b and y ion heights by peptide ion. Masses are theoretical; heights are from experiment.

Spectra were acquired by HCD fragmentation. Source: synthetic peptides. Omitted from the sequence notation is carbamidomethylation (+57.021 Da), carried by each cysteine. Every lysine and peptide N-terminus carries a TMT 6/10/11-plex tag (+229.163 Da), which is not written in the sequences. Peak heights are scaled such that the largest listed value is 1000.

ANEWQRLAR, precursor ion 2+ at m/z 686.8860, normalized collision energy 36
    175.119/1000 y1
    246.156/113 y2
    301.207/242 b1
    359.240/177 y3
    415.250/242 b2
    507.770/339 b6++
    536.786/65 y8++
    544.293/597 b3
    564.312/613 b7++
    599.830/210 b8++
    643.400/65 y5
    730.372/290 b4
    829.479/242 y6
    858.431/226 b5
    1014.532/177 b6
    1072.565/129 y8
    1127.616/97 b7
    1198.653/726 b8

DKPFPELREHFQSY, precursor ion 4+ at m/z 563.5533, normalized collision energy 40
    182.081/530 y1
    269.113/230 y2
    345.197/250 b1
    351.731/350 b2++
    400.258/50 b3++
    473.792/440 b4++
    481.290/160 b8+++
    522.318/30 b5++
    524.305/310 b9+++
    569.991/1000 b10+++
    586.839/400 b6++
    619.014/240 b11+++
    643.381/70 b7++
    661.700/140 b12+++
    702.455/30 b2
    721.432/10 b8++
    785.953/30 b9++
    854.483/70 b10++
    928.017/10 b11++
    946.576/20 b4
    1172.672/10 b6

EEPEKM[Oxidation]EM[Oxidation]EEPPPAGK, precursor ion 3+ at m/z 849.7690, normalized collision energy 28
    301.197/70 y4++
    349.724/190 y5++
    359.213/70 b1
    376.276/30 y1
    398.250/950 y6++
    433.297/60 y2
    462.771/10 y7++
    488.255/220 b2
    504.334/20 y3
    536.308/40 b5++
    601.387/180 y4
    609.826/30 b6++
    674.347/110 b7++
    698.440/290 y5
    714.351/50 b4
    747.865/70 b8++
    795.493/950 y6
    812.386/220 b9++
    876.907/1000 b10++
    924.535/50 y7
    925.434/180 b11++
    1030.526/80 y14++
    1053.578/20 y8
    1086.516/10 b15++
    1095.047/20 y15++
    1200.613/20 y9
    1752.807/20 b10

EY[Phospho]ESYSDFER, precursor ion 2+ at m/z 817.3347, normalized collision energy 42
    175.119/1000 y1
    304.162/100 y2
    359.213/390 b1
    451.230/820 y3
    566.257/60 y4
    602.242/140 b2
    653.289/50 y5
    731.285/170 b3
    816.352/40 y6
    818.317/200 b4
    903.384/100 y7
    981.380/30 b5
    1032.427/30 y8
    1068.412/20 b6
    1183.439/140 b7

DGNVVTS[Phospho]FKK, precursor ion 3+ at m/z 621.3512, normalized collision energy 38
    345.197/660 b1
    367.270/160 y2++
    376.276/1000 y1
    402.219/140 b2
    440.805/790 y3++
    516.262/640 b3
    524.304/50 y4++
    615.330/900 b4
    714.398/520 b5
    733.534/70 y2
    759.428/240 y9++
    815.446/130 b6

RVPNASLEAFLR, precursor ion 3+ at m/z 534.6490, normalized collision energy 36
    175.119/780 y1
    193.639/210 b1++
    218.139/10 y3++
    243.174/50 b2++
    288.203/70 y2
    291.700/20 b3++
    348.721/200 b4++
    374.721/20 y6++
    384.240/100 b5++
    386.271/60 b1
    427.756/260 b6++
    435.271/130 y3
    484.298/190 b7++
    485.340/20 b2
    506.309/540 y4
    548.819/900 b8++
    559.304/30 y10++
    582.393/20 b3
    584.338/1000 b9++
    608.838/10 y11++
    635.351/560 y5
    657.872/420 b10++
    696.435/40 b4
    714.414/120 b11++
    748.435/300 y6
    767.473/20 b5
    835.467/320 y7
    854.505/60 b6
    906.504/150 y8
    967.589/20 b7
    1020.547/50 y9
    1096.631/40 b8
    1117.600/130 y10
    1167.668/90 b9
    1216.668/20 y11
    1314.737/30 b10